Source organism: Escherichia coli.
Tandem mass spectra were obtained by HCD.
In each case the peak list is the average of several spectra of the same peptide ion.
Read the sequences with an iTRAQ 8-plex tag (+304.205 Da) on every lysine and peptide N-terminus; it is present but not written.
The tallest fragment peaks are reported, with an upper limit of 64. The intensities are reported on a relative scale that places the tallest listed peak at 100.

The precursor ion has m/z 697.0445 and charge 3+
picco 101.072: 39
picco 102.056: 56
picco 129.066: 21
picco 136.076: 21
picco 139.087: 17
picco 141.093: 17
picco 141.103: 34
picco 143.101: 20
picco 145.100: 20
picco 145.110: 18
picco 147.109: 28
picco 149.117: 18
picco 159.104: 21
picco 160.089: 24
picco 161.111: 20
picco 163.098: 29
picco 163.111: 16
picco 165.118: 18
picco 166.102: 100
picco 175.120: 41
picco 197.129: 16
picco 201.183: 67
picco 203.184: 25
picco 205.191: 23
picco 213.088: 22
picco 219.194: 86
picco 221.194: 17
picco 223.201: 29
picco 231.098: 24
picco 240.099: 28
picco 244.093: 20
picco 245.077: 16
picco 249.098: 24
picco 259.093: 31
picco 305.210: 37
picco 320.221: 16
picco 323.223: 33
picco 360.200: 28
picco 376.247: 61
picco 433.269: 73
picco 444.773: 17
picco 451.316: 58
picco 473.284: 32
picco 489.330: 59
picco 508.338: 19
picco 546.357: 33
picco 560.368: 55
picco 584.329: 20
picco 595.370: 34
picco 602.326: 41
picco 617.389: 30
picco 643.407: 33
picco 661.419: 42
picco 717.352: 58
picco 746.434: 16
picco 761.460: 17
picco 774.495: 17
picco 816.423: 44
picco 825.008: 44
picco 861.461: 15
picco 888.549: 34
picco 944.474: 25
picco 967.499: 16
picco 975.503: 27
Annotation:
| m/z | ion |
|---|---|
| 101.07 | imm(Q) |
| 102.06 | imm(E) |
| 175.12 | y1 |
| 305.21 | cleaved tag |
| 360.20 | y3 |
| 376.25 | b1 |
| 473.28 | y4 |
| 489.33 | b2 |
| 560.37 | b3 |
| 602.33 | y5 |
| 643.41 | b4-H2O |
| 661.42 | b4 |
| 717.35 | y6 |
| 774.50 | b5 |
| 816.42 | y7 |
| 888.55 | b6 |
| 944.47 | y8 |
Top hit: ALATLNEQQVDELANR
Confidence: 0.99
Other contenders: none close
Formula: C81[13C]7H149N26[15N]O31; Calculated monoisotopic mass: 2088.1118 Da; Backbone bonds with an ion: 13 of 15; Taxon: Escherichia coli